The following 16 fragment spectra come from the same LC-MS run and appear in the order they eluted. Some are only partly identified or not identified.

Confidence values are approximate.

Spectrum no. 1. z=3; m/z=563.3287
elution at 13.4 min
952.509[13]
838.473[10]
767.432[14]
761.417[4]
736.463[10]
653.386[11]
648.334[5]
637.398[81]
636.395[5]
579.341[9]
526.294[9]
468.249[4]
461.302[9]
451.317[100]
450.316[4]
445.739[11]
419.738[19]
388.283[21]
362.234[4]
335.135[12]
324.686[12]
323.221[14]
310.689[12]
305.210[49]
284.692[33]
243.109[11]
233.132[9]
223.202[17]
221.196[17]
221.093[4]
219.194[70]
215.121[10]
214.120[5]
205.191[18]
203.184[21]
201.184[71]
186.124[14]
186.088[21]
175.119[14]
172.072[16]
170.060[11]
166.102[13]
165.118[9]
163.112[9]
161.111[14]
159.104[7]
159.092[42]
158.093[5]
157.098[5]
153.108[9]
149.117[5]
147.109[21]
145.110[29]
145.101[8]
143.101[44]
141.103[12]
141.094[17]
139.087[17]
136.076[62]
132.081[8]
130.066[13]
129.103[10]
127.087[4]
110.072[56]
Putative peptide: K(itraq8)YGNANVWK(itraq8)
Confidence: moderate
Runners-up: (itraq8)-KYGNANVWK(itraq8) (very weak)
The fragments leave the site open.
Labelled peaks (first sequence): 136.076 is Y immonium, 159.092 is W immonium, 243.109 is internal GNA, 305.210 is cleaved tag, 310.689 is y2-NH3²⁺, 335.135 is internal YGN, 419.738 is b5²⁺, 451.317 is y1, 468.249 is b6-NH3²⁺, 526.294 is b7²⁺, 579.341 is b2-NH3, 637.398 is y2, 653.386 is b3, 736.463 is y3, 767.432 is b4, 838.473 is b5, 952.509 is b6

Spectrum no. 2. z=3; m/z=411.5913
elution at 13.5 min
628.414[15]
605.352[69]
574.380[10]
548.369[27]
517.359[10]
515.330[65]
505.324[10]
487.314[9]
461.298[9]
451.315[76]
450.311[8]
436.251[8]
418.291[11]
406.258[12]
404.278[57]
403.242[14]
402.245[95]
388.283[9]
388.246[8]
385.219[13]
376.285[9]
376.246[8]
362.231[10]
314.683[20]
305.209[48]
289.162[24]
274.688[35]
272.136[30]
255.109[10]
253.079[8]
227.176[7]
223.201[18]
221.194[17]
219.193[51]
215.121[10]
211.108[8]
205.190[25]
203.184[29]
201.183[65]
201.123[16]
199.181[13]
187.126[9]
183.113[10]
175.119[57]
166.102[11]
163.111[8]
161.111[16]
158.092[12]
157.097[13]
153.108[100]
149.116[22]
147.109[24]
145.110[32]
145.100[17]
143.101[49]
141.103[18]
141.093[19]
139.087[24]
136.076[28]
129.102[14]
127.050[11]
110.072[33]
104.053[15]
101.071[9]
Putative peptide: K(itraq8)GDLLLNR
Confidence: moderate
Runners-up: (itraq8)-KGDLLLNR (very weak)
The fragments leave the site open.
Labelled peaks (first sequence): 158.092 is y1-NH3, 175.119 is y1, 272.136 is y2-NH3, 289.162 is y2, 385.219 is y3-NH3, 402.245 is y3, 515.330 is y4, 605.352 is b3, 628.414 is y5

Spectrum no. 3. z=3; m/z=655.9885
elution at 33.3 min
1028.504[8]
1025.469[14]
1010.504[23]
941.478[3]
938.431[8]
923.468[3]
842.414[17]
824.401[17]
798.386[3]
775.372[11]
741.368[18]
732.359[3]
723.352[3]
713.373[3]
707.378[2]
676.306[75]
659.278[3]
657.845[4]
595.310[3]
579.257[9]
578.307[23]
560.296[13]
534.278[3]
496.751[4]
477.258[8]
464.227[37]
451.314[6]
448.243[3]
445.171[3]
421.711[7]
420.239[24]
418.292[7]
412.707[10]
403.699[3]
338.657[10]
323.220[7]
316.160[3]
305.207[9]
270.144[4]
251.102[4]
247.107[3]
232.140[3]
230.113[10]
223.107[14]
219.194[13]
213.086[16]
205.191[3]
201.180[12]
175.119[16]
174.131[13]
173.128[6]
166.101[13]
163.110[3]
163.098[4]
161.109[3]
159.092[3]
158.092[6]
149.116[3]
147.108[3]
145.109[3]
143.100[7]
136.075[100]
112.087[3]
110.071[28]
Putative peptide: (itraq8)-DGTYTVSYLPDMSGR
Confidence: very strong
Theoretical neutral mass: 1964.9456 Da
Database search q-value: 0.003
Order not shown by the fragments: L9-S13
Labelled peaks: 112.087 is R-NH3 immonium, 136.075 is Y immonium, 158.092 is y1-NH3, 175.119 is y1, 213.086 is internal PD, 223.107 is internal SY-CO, 232.140 is y2, 251.102 is internal SY, 420.239 is b1, 477.258 is b2, 560.296 is b3-H2O, 578.307 is b3, 713.373 is a4, 723.352 is b4-H2O, 741.368 is b4, 775.372 is y7, 824.401 is b5-H2O, 842.414 is b5, 923.468 is b6-H2O, 938.431 is y8, 941.478 is b6, 1010.504 is b7-H2O, 1025.469 is y9, 1028.504 is b7

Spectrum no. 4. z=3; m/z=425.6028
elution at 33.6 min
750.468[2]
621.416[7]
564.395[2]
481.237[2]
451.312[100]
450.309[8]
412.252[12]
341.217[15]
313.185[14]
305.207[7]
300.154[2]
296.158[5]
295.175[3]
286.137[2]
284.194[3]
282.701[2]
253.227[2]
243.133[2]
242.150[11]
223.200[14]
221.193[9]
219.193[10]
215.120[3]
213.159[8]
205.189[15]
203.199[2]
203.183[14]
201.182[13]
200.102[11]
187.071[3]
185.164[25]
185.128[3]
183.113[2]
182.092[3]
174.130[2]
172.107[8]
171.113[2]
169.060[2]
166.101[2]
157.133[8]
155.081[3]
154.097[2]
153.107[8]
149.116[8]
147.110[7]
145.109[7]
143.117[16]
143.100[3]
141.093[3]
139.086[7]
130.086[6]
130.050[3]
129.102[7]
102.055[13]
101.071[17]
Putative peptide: VLQALEGLK(itraq8)
Confidence: very strong
Theoretical neutral mass: 1273.7912 Da
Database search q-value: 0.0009
Order not shown by the fragments: V1-L2
Labelled peaks: 101.071 is Q immonium, 102.055 is E immonium, 185.164 is a2, 213.159 is b2, 282.701 is y2²⁺, 300.154 is internal LEG, 305.207 is cleaved tag, 313.185 is internal LQA, 341.217 is b3, 412.252 is b4, 451.312 is y1, 564.395 is y2, 621.416 is y3, 750.468 is y4

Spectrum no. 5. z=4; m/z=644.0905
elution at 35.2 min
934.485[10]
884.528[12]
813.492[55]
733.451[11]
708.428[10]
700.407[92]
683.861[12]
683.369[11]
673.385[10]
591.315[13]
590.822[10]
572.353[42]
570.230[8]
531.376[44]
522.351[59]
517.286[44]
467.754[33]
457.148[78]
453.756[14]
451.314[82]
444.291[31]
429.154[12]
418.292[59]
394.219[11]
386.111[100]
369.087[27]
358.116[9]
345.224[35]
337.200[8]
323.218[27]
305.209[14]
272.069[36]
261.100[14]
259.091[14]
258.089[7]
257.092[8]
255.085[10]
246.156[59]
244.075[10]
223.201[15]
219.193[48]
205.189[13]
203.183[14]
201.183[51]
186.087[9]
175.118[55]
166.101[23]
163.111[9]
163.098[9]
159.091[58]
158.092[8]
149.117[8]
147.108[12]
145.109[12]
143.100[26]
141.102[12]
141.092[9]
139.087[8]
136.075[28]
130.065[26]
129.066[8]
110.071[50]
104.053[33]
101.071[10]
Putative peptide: (itraq8)-RPDNFVFGQSGAGNNWAK(itraq8)
Confidence: very strong
Theoretical neutral mass: 2572.3396 Da
Order not shown by the fragments: R1-D3, G8-Q9, S10-N15
Labelled peaks: 101.071 is Q immonium, 159.091 is W immonium, 305.209 is cleaved tag, 337.200 is b3²⁺, 394.219 is b4²⁺, 451.314 is y1, 467.754 is b5²⁺, 517.286 is b6²⁺, 522.351 is y2, 590.822 is b7²⁺, 673.385 is b3, 683.369 is b9²⁺, 708.428 is y3, 934.485 is b5

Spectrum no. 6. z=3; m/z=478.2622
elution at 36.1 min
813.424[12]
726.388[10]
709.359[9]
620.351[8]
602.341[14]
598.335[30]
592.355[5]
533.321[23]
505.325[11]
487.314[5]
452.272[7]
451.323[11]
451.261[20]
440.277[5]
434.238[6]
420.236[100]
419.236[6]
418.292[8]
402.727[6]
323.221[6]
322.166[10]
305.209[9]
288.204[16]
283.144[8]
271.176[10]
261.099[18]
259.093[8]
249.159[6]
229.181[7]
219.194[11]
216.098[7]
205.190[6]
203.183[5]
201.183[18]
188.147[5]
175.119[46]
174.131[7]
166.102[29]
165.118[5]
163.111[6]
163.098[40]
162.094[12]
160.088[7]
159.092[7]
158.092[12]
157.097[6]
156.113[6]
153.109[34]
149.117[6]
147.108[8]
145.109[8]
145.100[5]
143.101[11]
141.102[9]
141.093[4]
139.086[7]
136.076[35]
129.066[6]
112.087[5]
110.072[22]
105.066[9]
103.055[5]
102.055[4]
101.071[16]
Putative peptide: (itraq8)-DLSSQFYLR
Confidence: very strong
Theoretical neutral mass: 1431.7665 Da
Order not shown by the fragments: none
Labelled peaks: 101.071 is Q immonium, 112.087 is R-NH3 immonium, 136.076 is Y immonium, 158.092 is y1-NH3, 175.119 is y1, 216.098 is internal SQ, 271.176 is y2-NH3, 288.204 is y2, 305.209 is cleaved tag, 420.236 is b1, 434.238 is y3-NH3, 451.261 is y3, 505.325 is a2, 533.321 is b2, 592.355 is a3, 598.335 is y4, 602.341 is b3-H2O, 620.351 is b3, 709.359 is y5-NH3, 726.388 is y5, 813.424 is y6

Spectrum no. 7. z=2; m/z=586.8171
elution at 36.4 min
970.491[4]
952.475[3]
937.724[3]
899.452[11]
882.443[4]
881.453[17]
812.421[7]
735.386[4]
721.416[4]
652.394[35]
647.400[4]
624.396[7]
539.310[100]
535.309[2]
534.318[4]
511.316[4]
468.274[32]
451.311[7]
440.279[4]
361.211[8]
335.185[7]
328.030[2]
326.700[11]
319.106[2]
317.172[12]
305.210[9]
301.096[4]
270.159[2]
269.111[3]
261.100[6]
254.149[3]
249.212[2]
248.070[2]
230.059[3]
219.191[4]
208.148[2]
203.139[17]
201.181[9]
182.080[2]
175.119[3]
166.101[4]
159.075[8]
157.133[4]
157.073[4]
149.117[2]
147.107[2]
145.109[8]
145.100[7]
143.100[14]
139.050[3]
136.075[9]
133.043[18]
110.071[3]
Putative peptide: (itraq8)-YAIC(cam)SALA
Confidence: very strong
Theoretical neutral mass: 1171.6214 Da
Order not shown by the fragments: L7-A8
Labelled peaks: 133.043 is C(cam) immonium, 136.075 is Y immonium, 159.075 is internal SA, 203.139 is y2, 230.059 is internal C(cam)S-H2O, 248.070 is internal C(cam)S, 301.096 is internal C(cam)SA-H2O, 305.210 is cleaved tag, 319.106 is internal C(cam)SA, 361.211 is y4, 440.279 is a1, 468.274 is b1, 511.316 is a2, 539.310 is b2, 624.396 is a3, 652.394 is b3, 812.421 is b4, 881.453 is b5-H2O, 899.452 is b5, 952.475 is b6-H2O, 970.491 is b6

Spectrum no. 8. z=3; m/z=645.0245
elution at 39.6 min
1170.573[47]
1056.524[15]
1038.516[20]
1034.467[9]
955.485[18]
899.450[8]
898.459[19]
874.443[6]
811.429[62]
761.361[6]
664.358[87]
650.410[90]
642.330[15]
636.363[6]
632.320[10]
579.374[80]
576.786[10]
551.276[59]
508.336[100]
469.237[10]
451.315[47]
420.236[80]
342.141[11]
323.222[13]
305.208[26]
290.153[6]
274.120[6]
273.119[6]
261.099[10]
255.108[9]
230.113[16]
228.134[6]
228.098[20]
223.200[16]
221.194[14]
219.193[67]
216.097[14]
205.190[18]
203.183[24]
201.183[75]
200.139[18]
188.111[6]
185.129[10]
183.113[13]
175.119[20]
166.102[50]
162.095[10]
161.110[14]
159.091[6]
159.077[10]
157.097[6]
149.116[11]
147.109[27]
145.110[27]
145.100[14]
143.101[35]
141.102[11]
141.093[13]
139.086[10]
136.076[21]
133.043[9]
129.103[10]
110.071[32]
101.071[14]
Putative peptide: (itraq8)-N(deam)MLFSGTNIAAGK(itraq8)
Confidence: very strong
Theoretical neutral mass: 1932.0600 Da
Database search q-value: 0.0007
Order not shown by the fragments: none
Labelled peaks: 159.077 is internal GT, 185.129 is internal IA, 200.139 is internal NI-CO, 216.097 is internal TN, 228.134 is internal NI, 255.108 is internal GTN-H2O, 273.119 is internal GTN, 305.208 is cleaved tag, 420.236 is b1, 451.315 is y1, 508.336 is y2, 551.276 is b2, 579.374 is y3, 636.363 is a3, 650.410 is y4, 664.358 is b3, 811.429 is b4, 898.459 is b5, 955.485 is b6, 1038.516 is b7-H2O, 1056.524 is b7, 1170.573 is b8

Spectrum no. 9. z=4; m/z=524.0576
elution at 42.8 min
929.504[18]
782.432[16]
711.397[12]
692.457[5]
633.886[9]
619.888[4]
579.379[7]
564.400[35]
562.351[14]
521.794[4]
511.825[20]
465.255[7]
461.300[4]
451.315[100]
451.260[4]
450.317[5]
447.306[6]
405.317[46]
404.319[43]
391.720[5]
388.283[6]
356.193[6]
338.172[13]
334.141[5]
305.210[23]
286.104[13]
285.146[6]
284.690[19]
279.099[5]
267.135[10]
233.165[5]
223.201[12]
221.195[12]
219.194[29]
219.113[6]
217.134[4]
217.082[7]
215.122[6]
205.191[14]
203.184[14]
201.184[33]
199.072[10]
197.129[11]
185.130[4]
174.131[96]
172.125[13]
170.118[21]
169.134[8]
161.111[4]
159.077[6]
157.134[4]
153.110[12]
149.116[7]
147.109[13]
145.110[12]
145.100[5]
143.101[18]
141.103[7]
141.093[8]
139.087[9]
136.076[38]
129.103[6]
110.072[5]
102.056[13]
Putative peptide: K(itraq8)YDAFLASESLIK(itraq8)
Confidence: moderate
Runners-up: (itraq8)-KYDAFLASESLIK(itraq8) (very weak)
The fragments leave the site open.
Labelled peaks (first sequence): 102.056 is E immonium, 136.076 is Y immonium, 305.210 is cleaved tag, 334.141 is internal DAF, 391.720 is b4²⁺, 405.317 is a1, 451.315 is y1, 465.255 is b5²⁺, 521.794 is b6²⁺, 564.400 is y2, 711.397 is b3, 782.432 is b4, 929.504 is b5

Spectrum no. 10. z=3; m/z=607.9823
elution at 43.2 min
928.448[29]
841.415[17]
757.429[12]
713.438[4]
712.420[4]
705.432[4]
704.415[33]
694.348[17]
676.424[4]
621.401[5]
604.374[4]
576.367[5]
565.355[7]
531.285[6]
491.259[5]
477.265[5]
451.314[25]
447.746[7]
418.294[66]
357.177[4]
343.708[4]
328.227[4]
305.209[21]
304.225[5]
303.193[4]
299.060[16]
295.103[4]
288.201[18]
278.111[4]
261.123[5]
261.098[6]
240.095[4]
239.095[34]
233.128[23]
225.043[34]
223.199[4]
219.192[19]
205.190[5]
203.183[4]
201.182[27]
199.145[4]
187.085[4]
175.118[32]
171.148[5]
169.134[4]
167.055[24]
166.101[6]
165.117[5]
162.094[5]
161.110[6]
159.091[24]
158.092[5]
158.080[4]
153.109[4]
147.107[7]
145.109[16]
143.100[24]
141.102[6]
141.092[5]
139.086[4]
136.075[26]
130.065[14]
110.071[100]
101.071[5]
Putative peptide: (itraq8)-IWH(ox)HSFYNELR
Confidence: moderate
Labelled peaks: 110.071 is H immonium, 136.075 is Y immonium, 158.092 is y1-NH3, 159.091 is W immonium, 175.118 is y1, 278.111 is internal YN, 288.201 is y2, 305.209 is cleaved tag, 357.177 is internal NEL, 418.294 is b1, 447.746 is b4²⁺, 491.259 is b5²⁺, 531.285 is y4, 604.374 is b2, 694.348 is y5, 757.429 is b3, 841.415 is y6, 928.448 is y7

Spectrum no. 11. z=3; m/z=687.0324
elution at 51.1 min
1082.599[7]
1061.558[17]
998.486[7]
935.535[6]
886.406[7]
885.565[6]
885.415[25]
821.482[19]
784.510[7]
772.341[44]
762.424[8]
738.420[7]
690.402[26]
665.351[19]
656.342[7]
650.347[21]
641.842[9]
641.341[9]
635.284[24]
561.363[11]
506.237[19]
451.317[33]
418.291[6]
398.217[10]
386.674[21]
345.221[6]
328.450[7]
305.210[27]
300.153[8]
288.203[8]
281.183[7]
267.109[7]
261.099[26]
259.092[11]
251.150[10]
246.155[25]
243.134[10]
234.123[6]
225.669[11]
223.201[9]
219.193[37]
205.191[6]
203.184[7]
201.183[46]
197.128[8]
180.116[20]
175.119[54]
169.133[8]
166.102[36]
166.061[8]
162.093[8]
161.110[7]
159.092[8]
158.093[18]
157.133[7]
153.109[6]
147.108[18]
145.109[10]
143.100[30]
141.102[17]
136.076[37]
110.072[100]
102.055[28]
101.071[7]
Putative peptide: K(itraq8)QELEEILHEMEAR
Confidence: strong
Theoretical neutral mass: 2058.0722 Da
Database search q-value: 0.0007
Order not shown by the fragments: K1-Q2, L4-E6, M11-E12
Labelled peaks: 101.071 is Q immonium, 102.055 is E immonium, 110.072 is H immonium, 158.093 is y1-NH3, 175.119 is y1, 246.155 is y2, 281.183 is b2²⁺, 305.210 is cleaved tag, 386.674 is y6²⁺, 506.237 is y4, 561.363 is b2, 635.284 is y5, 690.402 is b3, 772.341 is y6, 885.415 is y7, 998.486 is y8, 1061.558 is b6

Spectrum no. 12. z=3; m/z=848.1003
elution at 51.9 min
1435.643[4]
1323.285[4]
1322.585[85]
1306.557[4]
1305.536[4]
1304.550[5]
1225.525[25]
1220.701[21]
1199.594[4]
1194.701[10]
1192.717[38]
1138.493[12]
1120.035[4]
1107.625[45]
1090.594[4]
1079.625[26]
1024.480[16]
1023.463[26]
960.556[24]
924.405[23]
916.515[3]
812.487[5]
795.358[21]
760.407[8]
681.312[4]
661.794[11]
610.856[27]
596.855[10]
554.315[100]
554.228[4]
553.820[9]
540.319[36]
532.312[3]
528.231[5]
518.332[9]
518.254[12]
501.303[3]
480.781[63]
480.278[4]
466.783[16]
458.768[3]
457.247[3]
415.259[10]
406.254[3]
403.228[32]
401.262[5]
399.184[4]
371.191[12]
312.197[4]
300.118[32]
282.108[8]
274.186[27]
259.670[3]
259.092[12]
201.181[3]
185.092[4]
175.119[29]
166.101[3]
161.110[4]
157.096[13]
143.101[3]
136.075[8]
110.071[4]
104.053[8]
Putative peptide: none found

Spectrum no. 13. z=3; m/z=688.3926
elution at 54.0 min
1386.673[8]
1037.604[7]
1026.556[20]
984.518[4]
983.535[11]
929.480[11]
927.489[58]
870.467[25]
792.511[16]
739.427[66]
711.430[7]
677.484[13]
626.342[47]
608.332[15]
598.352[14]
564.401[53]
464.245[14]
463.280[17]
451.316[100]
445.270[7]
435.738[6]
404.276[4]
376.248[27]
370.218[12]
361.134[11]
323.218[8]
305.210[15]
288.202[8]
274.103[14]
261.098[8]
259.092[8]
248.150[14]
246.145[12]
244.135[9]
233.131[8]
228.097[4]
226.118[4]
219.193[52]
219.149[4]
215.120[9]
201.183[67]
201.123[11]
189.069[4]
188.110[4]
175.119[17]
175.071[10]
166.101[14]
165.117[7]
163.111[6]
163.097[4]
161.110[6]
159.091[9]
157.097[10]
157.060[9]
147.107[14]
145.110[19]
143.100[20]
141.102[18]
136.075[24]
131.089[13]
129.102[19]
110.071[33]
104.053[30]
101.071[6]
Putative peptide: no peptide assigned

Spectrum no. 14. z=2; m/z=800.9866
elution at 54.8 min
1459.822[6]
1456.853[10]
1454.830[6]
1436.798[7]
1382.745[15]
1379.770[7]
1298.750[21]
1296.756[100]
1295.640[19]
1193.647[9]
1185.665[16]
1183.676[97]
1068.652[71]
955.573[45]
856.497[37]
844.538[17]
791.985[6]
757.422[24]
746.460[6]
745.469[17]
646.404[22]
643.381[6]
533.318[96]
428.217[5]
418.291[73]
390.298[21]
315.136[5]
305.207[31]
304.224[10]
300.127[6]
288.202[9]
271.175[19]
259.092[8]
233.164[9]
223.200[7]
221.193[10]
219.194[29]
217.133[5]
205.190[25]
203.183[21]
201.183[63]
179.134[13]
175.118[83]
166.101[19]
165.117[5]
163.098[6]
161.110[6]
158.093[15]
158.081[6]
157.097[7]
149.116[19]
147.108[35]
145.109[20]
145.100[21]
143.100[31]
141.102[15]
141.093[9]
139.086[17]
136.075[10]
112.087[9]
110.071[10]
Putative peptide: not identified

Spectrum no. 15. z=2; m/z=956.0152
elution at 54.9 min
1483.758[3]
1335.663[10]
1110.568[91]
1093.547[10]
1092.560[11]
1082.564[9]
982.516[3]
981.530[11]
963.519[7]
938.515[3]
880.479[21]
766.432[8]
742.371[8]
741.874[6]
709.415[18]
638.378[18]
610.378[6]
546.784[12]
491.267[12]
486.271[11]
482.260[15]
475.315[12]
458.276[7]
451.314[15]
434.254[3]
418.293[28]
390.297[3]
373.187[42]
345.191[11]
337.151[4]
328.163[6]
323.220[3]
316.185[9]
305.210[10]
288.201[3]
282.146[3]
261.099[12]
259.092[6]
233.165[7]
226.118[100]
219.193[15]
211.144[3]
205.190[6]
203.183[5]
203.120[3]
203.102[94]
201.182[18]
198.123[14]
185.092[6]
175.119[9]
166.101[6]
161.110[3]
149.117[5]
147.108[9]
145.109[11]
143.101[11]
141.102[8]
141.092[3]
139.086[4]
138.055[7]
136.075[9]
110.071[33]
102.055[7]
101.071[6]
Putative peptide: (itraq8)-LGYAGNTEPQFIIPS
Confidence: strong
Theoretical neutral mass: 1910.0092 Da
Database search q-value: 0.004
Order not shown by the fragments: P9-I12, P14-S15
Labelled peaks: 101.071 is Q immonium, 102.055 is E immonium, 136.075 is Y immonium, 185.092 is y2-H2O, 198.123 is internal PQ-CO, 203.102 is y2, 211.144 is internal IP, 226.118 is internal PQ, 305.210 is cleaved tag, 316.185 is y3, 373.187 is internal PQF, 390.297 is a1, 418.293 is b1, 475.315 is b2, 486.271 is internal PQFI, 610.378 is a3, 638.378 is b3, 709.415 is b4, 766.432 is b5, 880.479 is b6, 963.519 is b7-H2O, 981.530 is b7, 1092.560 is b8-H2O, 1093.547 is b8-NH3, 1110.568 is b8

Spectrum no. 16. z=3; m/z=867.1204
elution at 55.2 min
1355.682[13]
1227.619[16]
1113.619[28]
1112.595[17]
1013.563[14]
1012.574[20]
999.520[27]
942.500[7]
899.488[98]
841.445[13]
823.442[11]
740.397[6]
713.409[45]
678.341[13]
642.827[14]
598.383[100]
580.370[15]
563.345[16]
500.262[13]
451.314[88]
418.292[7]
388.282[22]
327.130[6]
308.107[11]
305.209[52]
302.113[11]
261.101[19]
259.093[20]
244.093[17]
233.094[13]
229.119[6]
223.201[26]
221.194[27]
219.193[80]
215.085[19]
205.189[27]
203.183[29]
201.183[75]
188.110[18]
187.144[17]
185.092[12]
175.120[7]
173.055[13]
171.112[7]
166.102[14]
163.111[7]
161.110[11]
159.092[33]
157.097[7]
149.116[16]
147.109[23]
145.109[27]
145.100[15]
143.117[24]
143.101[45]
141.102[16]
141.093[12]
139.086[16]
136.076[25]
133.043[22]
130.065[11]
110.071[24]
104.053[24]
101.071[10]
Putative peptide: K(itraq8)FC(cam)TTGIDGAMTIWDFK(itraq8)
Confidence: very strong
Theoretical neutral mass: 2598.3436 Da
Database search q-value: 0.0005
Order not shown by the fragments: K1-F2
Labelled peaks: 104.053 is M immonium, 133.043 is C(cam) immonium, 143.117 is internal GI-CO, 159.092 is W immonium, 171.112 is internal GI, 173.055 is internal DG, 215.085 is internal MT-H2O, 233.094 is internal MT, 244.093 is internal DGA, 302.113 is internal WD, 305.209 is cleaved tag, 308.107 is internal FC(cam), 451.314 is y1, 500.262 is b6²⁺, 563.345 is b2-NH3, 580.370 is b2, 598.383 is y2, 642.827 is b9²⁺, 678.341 is b10²⁺, 713.409 is y3, 740.397 is b3, 823.442 is b4-H2O, 841.445 is b4, 899.488 is y4, 942.500 is b5, 999.520 is b6, 1012.574 is y5, 1112.595 is b7, 1113.619 is y6, 1227.619 is b8, 1355.682 is b10

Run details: The digesting enzyme was trypsin. The mass spectrometer used for acquisition was Q Exactive.